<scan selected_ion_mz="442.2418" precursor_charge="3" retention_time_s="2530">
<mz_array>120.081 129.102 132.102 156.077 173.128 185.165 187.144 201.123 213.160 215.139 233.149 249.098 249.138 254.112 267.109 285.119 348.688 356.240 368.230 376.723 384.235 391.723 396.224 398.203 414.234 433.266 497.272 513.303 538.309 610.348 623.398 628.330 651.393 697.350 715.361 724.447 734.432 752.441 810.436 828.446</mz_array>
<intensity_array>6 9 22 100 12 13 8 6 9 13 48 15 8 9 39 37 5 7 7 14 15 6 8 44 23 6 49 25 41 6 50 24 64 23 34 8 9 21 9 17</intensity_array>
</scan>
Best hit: KGLDVDSLVIEH (very high)
Chemical formula: C58H97N15O20 | Monoisotopic mass: 1323.7034 Da | Matched intensity: 55% | Cleavages seen: 8 of 11 | Source protein: Large ribosomal subunit protein uL22 (RPL17, P18621) | Residues: 105-116 | Organism: Homo sapiens | Order not fixed by the main ion series: K1-D4
Matched peaks: [(156.077, "y1"), (173.128, "internal SL-CO"), (185.165, "internal LV-CO"), (201.123, "internal SL"), (213.160, "internal LV"), (249.138, "y4++"), (267.109, "y2-H2O"), (285.119, "y2"), (396.224, "b4-H2O"), (398.203, "y3"), (414.234, "b4"), (497.272, "y4"), (513.303, "b5"), (628.330, "b6"), (697.350, "b7-H2O"), (715.361, "b7"), (810.436, "b8-H2O"), (828.446, "b8")]

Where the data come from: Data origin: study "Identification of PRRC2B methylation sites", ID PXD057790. The sample comes from Homo sapiens. The study asks whether arginines in the RG-rich regions of the human RNA-binding protein PRRC2B are methylated. HA-tagged PRRC2B was immunoprecipitated from transfected HEK 293T cells, digested with chymotrypsin and analysed by LC-MS/MS to map methylated arginines. The proteins underwent chymotrypsin digestion. Fragment spectra were generated by HCD and measured on Q Exactive.